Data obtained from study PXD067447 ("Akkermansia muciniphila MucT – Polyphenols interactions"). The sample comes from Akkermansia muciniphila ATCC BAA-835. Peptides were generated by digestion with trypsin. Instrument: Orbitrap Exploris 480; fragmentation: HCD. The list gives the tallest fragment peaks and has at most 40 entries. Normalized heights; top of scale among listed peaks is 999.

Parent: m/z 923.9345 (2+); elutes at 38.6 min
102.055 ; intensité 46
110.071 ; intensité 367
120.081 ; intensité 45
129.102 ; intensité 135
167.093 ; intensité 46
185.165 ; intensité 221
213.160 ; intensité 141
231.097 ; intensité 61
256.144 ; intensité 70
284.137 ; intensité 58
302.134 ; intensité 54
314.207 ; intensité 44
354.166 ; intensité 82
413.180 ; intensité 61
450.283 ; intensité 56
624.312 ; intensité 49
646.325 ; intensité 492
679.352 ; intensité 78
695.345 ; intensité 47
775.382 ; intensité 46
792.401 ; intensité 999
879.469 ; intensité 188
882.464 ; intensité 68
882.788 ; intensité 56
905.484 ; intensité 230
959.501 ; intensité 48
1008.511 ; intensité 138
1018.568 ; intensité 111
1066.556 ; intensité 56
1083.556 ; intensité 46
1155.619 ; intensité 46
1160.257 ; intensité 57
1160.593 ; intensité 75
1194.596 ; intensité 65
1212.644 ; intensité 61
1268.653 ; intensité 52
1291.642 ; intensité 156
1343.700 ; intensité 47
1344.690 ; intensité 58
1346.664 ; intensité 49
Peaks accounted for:
immonium E 102.055
immonium F 120.081
y1-H2O 129.102
b3 354.166
internal-PWE 413.180
y3 450.283
y10++ 646.325
y5 679.352
y7 879.469
y8 1008.511
y9 1194.596
y10 1291.642
Likeliest peptide: [-17.0265]-QLESDPWESINDRFK (near certain)
PTMs: cyclisation to pyroglutamate on the N-terminus | Error: +0.6 ppm | Matched intensity: 32% | Backbone bonds with an ion: 7 of 14 | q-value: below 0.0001 | Source protein: 30S ribosomal protein S1 (Amuc_0247, B2UME1) | Protein positions: 429-443 | Species: Akkermansia muciniphila | Measured neutral mass: 1845.854 Da | Order not fixed by the main ion series: Q1-E3, S4-D5, S9-I10, N11-D12, R13-K15
Probable second peptide in the scan: VLTEASTLGKTDTLEGFKENVIMGHLIPAGTGFSR (4+), giving b2 213.160, b3 314.207, y6 624.312, y7 695.345, y8 792.401, y9 905.484, y10 1018.568, y12 1212.644